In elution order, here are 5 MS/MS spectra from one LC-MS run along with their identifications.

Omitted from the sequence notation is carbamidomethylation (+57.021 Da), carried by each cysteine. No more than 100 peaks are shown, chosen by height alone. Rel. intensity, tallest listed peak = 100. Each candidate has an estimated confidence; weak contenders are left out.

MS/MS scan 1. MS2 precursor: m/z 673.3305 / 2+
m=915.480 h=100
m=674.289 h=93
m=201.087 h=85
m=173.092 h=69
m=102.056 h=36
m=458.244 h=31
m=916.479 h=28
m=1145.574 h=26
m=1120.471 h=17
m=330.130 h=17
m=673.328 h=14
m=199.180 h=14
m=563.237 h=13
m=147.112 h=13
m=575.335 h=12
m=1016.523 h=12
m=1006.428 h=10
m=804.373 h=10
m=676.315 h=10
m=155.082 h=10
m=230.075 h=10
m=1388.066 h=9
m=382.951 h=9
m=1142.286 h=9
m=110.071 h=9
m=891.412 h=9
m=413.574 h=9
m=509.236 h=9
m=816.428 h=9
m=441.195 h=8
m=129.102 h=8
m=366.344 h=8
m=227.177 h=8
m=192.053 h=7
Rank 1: AEETPNESVLEK (probable, 90%)
Modified residues: none
Protein's organism: Mus musculus
Neutral mass: 1344.646 Da
Explained peaks:
* 102.056 = immonium E
* 129.102 = y1-18
* 147.112 = y1
* 173.092 = a2
* 201.087 = b2
* 330.130 = b3
* 458.244 = y8^2
* 575.335 = y5
* 673.328 = prec^2
* 915.480 = y8
* 916.479 = y8 13C
* 1016.523 = y9
* 1145.574 = y10

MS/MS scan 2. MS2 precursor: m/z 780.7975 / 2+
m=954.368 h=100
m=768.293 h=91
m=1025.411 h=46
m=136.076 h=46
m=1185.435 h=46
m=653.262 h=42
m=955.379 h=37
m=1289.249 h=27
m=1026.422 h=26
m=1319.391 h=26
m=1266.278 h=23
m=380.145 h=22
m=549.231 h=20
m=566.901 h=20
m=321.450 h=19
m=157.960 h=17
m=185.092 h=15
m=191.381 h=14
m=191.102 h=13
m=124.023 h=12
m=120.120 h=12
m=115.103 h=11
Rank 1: DPYCAWDGSSCSR (probable, 90%)
Modified residues: only the fixed ones
Protein's organism: Mus musculus
Neutral mass: 1559.580 Da
Explained peaks:
* 136.076 = immonium Y
* 185.092 = a2
* 653.262 = y6
* 768.293 = y7
* 954.368 = y8
* 955.379 = y8 13C
* 1025.411 = y9
* 1026.422 = y9 13C
* 1185.435 = y10

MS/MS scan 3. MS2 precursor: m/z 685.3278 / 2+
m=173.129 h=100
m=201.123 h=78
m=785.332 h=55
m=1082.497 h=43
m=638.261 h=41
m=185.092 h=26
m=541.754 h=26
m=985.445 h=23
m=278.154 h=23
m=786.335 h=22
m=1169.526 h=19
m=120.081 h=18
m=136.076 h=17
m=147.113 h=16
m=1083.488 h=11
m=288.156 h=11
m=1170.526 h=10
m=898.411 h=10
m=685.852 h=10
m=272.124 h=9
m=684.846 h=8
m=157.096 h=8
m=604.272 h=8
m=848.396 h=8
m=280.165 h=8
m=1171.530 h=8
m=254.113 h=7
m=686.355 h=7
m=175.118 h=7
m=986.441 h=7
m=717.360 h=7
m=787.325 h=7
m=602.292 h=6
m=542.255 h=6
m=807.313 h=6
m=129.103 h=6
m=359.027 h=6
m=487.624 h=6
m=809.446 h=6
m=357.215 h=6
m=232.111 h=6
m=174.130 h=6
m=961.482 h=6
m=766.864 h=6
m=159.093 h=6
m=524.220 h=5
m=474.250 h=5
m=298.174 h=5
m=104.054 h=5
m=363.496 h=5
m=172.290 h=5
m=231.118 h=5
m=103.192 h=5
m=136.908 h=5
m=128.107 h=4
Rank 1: SISPSIFGGMDMK (secure, 99%)
Modified residues: none
Protein's organism: Mus musculus
Neutral mass: 1368.641 Da
Explained peaks:
* 104.054 = immonium M
* 120.081 = immonium F
* 129.103 = y1-18
* 147.113 = y1
* 157.096 = internal SP-28
* 173.129 = a2
* 174.130 = a2 13C
* 185.092 = internal SP
* 201.123 = b2
* 254.113 = internal SPS-18
* 272.124 = internal SPS
* 278.154 = y2
* 280.165 = internal ISP-18
* 288.156 = b3
* 298.174 = internal ISP
* 524.220 = y4
* 541.754 = y10^2
* 542.255 = y10^2 13C
* 638.261 = y6
* 785.332 = y7
* 786.335 = y7 13C
* 898.411 = y8
* 985.445 = y9
* 986.441 = y9 13C
* 1082.497 = y10
* 1169.526 = y11
* 1170.526 = y11 13C
* 1171.530 = y11 13C2

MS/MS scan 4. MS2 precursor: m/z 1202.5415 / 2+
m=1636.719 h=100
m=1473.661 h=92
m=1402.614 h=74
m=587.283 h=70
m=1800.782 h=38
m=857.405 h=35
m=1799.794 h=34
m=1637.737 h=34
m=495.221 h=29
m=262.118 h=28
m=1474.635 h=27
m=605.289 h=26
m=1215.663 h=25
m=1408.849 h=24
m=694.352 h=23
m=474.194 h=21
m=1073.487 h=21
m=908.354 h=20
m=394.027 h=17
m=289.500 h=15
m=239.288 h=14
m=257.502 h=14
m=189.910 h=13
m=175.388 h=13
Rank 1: ETFNLYYAESDVDYGTNFQK (probable, 90%)
Modified residues: none
Protein's organism: Mus musculus
Neutral mass: 2403.068 Da
Explained peaks:
* 262.118 = internal FN
* 474.194 = b4-18
* 587.283 = b5-18
* 605.289 = b5
* 694.352 = y6
* 857.405 = y7
* 1402.614 = y12
* 1473.661 = y13
* 1636.719 = y14
* 1637.737 = y14 13C
* 1799.794 = y15

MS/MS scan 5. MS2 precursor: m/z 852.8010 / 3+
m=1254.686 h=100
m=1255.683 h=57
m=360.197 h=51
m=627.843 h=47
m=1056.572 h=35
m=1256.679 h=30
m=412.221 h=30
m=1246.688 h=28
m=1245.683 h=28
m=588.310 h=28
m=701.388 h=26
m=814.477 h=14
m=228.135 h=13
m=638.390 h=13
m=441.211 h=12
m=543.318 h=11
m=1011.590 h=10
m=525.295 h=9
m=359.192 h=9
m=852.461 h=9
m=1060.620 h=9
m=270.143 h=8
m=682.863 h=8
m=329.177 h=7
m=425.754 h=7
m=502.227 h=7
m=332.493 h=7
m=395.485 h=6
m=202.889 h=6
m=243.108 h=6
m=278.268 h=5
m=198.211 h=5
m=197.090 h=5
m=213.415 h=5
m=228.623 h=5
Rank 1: STVAALLQNLYQPTGGQLLLDGQR (probable, 90%)
Modified residues: none
Protein's organism: Mus musculus
Neutral mass: 2555.381 Da
Explained peaks:
* 228.135 = internal NL
* 243.108 = internal QN
* 270.143 = b3-18
* 359.192 = b4
* 360.197 = y3
* 412.221 = b5-18
* 441.211 = internal PTGGQ
* 525.295 = b6-18
* 543.318 = b6
* 588.310 = y5
* 627.843 = y12^2
* 638.390 = b7-18
* 682.863 = y13-18^2
* 701.388 = y6
* 814.477 = y7
* 1011.590 = b10
* 1056.572 = y10
* 1254.686 = y12
* 1255.683 = y12 13C
* 1256.679 = y12 13C2

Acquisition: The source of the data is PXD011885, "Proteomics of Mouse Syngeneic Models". The sample comes from Mus musculus. Ten commonly used mouse syngeneic tumor models were characterised by proteomics, alongside genomics and transcriptomics, to compare them with human tumors for immuno-oncology model selection. Cells grown in vitro and tumors grown in immunocompetent strain-matched mice were split into membrane-enriched and soluble fractions. These runs are membrane fractions, one per model. Recorded for this sample: strain: CT26; tumor type: colorectal cancer; extract: membrane-enriched fraction. Digestion protease: trypsin. These are HCD spectra acquired on Q Exactive.